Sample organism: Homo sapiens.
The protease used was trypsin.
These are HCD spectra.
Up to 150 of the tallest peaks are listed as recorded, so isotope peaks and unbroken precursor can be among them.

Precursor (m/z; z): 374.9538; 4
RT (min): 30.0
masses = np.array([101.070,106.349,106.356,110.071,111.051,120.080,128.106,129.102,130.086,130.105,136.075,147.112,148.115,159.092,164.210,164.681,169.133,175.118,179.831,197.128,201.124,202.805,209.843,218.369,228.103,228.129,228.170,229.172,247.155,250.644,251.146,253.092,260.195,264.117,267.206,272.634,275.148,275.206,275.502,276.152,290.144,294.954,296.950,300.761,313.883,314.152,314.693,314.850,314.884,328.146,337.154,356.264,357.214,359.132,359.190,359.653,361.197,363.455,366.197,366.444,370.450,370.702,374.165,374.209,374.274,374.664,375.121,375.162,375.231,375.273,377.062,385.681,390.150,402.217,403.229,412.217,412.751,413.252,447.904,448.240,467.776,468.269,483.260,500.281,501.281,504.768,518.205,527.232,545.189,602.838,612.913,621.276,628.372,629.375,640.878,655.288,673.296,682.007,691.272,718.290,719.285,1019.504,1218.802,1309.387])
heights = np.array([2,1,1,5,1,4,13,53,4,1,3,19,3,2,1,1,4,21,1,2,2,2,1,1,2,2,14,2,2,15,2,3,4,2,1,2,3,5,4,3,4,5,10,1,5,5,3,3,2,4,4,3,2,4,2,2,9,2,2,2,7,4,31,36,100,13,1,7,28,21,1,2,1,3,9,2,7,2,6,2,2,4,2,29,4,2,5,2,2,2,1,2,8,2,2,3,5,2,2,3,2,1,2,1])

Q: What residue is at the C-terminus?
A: That is arginine (R).

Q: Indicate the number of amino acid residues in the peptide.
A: Peptide length = 12 residues.

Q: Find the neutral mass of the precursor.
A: The expression (m/z − 1.00728) × 4 evaluates to 1495.786 Da.

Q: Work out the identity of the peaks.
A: Q immonium 101.070 | H immonium 110.071 | a1 128.106 | internal PV-CO 169.133 | y1 175.118 | internal PV 197.128 | internal VK 228.170 | internal VK M+1 229.172 | y4²⁺ 250.644 | y4²⁺ M+1 251.146 | internal HD 253.092 | b4-H2O²⁺ 264.117 | b2-H2O 275.148 | y7³⁺ 275.502 | y2 290.144 | y5²⁺ 314.693 | b5-H2O²⁺ 328.146 | b5²⁺ 337.154 | precursor-H2O⁴⁺ 370.450 | precursor-H2O⁴⁺ M+1 370.702 | b6²⁺ 385.681 | internal HHD 390.150 | y10³⁺ 402.217 | y3 403.229 | y7²⁺ 412.751 | y7²⁺ M+1 413.252 | y11³⁺ 447.904 | y11³⁺ M+1 448.240 | y8-H2O²⁺ 467.776 | y8-NH3²⁺ 468.269 | y4 500.281 | y4 M+1 501.281 | internal HHDQ 518.205 | b4-H2O 527.232 | y5 628.372 | y5 M+1 629.375 | b5-H2O 655.288 | b5 673.296

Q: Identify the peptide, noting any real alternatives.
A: (ac)-IHHDQPVKPLDR - 99%

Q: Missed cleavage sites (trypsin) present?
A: No missed cleavages.

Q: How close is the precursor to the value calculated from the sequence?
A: The m/z should be 374.9547 in theory, so the error is -2.3 ppm.

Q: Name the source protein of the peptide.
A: UDP-glucuronosyltransferase 2B17 (UGT2B17, O75795), residues 449 to 460 (not unique: other genes encoding it, 4).

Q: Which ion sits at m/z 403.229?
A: It is y3 at m/z 403.229: the last 3 residues (LDR), charge 1+.